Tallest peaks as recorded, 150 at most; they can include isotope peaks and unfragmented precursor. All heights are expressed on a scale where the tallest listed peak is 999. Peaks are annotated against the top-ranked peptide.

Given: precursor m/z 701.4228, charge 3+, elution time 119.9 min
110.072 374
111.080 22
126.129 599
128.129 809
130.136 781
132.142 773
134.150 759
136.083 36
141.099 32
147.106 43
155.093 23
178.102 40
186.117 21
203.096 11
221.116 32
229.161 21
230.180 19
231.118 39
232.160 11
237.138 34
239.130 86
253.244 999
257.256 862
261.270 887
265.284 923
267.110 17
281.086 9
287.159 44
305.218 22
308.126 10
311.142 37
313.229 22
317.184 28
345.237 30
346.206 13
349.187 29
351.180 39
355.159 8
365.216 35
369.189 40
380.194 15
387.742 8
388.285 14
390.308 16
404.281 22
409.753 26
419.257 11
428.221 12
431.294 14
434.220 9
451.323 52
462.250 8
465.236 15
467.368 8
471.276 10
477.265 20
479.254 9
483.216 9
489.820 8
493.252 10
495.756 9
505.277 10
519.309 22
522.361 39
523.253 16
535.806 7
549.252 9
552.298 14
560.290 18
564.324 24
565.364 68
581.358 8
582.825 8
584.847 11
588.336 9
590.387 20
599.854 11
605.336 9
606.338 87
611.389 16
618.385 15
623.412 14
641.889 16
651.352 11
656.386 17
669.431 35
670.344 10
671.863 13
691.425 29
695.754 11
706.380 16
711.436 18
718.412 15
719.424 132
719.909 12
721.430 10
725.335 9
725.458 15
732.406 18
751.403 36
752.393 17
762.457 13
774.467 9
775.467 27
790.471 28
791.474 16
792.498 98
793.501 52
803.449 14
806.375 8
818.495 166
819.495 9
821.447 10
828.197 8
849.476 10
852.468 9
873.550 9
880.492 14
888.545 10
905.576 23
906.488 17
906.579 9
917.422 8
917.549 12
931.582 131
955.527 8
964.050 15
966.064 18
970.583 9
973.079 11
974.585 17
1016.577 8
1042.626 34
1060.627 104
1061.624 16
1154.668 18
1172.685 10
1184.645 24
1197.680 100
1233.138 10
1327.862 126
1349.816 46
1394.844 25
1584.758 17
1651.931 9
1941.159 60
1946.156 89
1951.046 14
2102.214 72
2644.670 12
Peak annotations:
* 110.07 = immonium H
* 126.13 = tag reporter
* 128.13 = tag reporter
* 130.14 = tag reporter
* 132.14 = tag reporter
* 134.15 = tag reporter
* 380.19 = internal IEH
* 404.28 = b1
* 451.32 = y1
* 519.31 = b2
* 565.36 = y2
* 588.34 = b3-H2O
* 606.34 = b3
* 695.75 = precursor-NH3³⁺
* 719.42 = b4
* 719.91 = b10²⁺
* 775.47 = y4-NH3
* 792.50 = y4
* 793.50 = y4 M+1
* 818.50 = b5
* 819.50 = b5 M+1
* 888.55 = y5-NH3
* 905.58 = y5
* 906.58 = y5 M+1
* 931.58 = b6
* 1042.63 = y6
* 1060.63 = b7
* 1061.62 = b7 M+1
* 1154.67 = y7-NH3
* 1197.68 = b8
* 1651.93 = b12
Shortlist:
1. [+304.2071]-VDSLVIEHIQVNK[+304.2071] 0.99
Chemical formula: C82[13C]14H162N20[15N]4O27
Monoisotopic mass: 2101.2392 Da
Matched intensity: 47%
Bond coverage: 12 of 12

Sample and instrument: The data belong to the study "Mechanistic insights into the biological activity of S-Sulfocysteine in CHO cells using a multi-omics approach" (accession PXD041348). Sampled organism(s): Cricetulus griseus. The sample: run type: fraction series; strain: CHO-K1 GS; material: cells; extract: tryptic peptides, high pH reversed-phase fraction; fraction: fraction 3. The sample was digested using trypsin. The mass spectrometer used for acquisition was timsTOF Pro.